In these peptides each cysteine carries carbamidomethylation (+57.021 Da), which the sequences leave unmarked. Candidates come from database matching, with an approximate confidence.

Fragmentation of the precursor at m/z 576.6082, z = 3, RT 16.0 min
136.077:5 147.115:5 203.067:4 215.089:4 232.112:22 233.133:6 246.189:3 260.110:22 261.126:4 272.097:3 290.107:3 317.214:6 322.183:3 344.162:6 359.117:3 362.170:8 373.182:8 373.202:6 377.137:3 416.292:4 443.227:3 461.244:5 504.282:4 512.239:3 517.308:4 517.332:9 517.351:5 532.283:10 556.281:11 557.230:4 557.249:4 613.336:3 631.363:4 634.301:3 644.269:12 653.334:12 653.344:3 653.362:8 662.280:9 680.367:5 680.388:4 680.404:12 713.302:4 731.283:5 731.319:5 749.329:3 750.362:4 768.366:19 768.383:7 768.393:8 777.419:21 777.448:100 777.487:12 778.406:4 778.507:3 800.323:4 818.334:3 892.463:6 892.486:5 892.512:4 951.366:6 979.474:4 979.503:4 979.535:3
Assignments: 147.12 [y1 +K], 317.21 [y3 +AV], 416.29 [y4 +V], 517.33 [y5 +T], 680.40 [y6 +Y], 777.45 [y7 +P], 892.49 [y8 +D], 979.50 [y9 +S], 260.11 [b2 +CV], 662.28 [b6], 951.37 [b9 +SSD], 557.23 [b5-H2O], 644.27 [b6-H2O], 818.33 [b8-H2O], 232.11 [a2], 203.07 [int. SD], 344.16 [int. PYT-H2O], 362.17 [int. PYT], 136.08 [imm. Y]
Best match: CVLSDSSSDPYTVAVK (confidence 99%)
Mods: only the fixed ones; Matched intensity: 50%; Cleavages seen: 10 of 15; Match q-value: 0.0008; Measured neutral mass: 1726.803 Da; Order taken from the database: C1-V2, L3-S6, A14-V15

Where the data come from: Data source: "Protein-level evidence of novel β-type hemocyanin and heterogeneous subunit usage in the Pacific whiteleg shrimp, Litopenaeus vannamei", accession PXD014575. The sample was prepared from Penaeus vannamei. Sample conditions: material: hemolymph. For digestion, trypsin was used. The data come from TripleTOF 5600.